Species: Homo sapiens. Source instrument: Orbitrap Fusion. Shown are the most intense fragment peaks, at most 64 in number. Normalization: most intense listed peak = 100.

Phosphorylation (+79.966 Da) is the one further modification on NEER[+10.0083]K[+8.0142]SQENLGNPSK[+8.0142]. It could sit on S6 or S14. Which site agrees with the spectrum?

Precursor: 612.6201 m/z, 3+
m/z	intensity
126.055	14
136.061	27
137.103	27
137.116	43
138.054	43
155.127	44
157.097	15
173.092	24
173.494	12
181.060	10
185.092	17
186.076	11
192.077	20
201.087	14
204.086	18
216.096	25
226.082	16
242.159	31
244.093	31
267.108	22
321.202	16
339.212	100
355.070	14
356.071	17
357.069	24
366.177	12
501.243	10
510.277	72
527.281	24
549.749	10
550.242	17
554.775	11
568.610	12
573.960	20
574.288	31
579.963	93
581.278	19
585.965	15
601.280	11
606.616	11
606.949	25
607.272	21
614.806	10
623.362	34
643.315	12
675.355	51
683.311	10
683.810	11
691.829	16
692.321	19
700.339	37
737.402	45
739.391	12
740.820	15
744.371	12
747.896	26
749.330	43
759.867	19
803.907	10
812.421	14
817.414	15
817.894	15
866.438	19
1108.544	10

The answer is S6, corresponding to NEER[+10.0083]K[+8.0142]S[+79.9663]QENLGNPSK[+8.0142]. On the basis of y3 at 339.212, y5 at 510.277 and y7 at 737.402, the site that fits is S6, not S14.

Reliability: 99%
Peak annotations:
y3	339.212
precursor-H3PO4³⁺	579.963
y5	510.277
b5	675.355
y7	737.402
y1	155.127
b12²⁺	749.330
y1-H2O	137.116
b12-H3PO4²⁺	700.339
y6	623.362
b2	244.093
y2	242.159
y13-H3PO4²⁺	747.896
a2	216.096
precursor-NH3³⁺	606.949
y8	866.438
int PS	185.092
b2-H2O	226.082
y3-H2O	321.202
b12-NH3²⁺	740.820
int PS-CO	157.097
y14-H3PO4²⁺	812.421
b11-H3PO4²⁺	643.315
b6-H3PO4	744.371
precursor-H2O³⁺	606.616
b11-H2O²⁺ 13C	683.810
b8-H3PO4²⁺	501.243
b11-H2O²⁺	683.311
b10-H3PO4²⁺	614.806